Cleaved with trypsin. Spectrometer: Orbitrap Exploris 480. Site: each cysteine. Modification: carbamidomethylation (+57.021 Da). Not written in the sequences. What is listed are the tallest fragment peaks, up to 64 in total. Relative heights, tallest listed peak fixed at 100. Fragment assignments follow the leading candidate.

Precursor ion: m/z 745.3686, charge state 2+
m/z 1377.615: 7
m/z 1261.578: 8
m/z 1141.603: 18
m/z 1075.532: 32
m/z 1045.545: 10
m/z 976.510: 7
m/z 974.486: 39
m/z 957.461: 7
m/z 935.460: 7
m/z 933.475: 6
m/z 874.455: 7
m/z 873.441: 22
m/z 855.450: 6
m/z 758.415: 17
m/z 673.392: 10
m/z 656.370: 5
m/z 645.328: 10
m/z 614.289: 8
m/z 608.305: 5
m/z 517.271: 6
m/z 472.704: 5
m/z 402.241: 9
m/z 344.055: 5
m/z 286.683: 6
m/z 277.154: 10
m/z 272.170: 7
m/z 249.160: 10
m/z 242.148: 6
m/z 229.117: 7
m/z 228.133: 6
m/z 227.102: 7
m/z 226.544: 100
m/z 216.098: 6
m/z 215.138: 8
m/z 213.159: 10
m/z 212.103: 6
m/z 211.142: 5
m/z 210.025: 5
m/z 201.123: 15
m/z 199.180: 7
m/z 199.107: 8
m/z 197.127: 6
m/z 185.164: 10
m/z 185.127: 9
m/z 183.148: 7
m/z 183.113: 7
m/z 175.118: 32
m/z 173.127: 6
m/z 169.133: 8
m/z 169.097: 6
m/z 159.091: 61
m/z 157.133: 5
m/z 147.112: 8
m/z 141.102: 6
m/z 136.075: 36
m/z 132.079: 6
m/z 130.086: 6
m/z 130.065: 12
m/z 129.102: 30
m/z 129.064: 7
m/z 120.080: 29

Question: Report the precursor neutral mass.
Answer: The calculation (m/z − 1.00728) × 2 returns 1488.723 Da.

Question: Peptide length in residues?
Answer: 12 residues.

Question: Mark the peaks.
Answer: 159.091 is immonium W; 175.118 is y1; 201.123 is a2; 229.117 is b2; 402.241 is y3; 517.271 is y4; 645.328 is y5; 758.415 is y6; 873.441 is y7; 957.461 is y8-NH3; 974.486 is y8; 1075.532 is y9

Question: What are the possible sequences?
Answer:
#1 LDWTTDLQDQVR (prob. 99%)

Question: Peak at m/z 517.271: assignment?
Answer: The signal at m/z 517.271 corresponds to y4, namely the last 4 residues (DQVR), charge 1+.

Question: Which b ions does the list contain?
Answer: b2.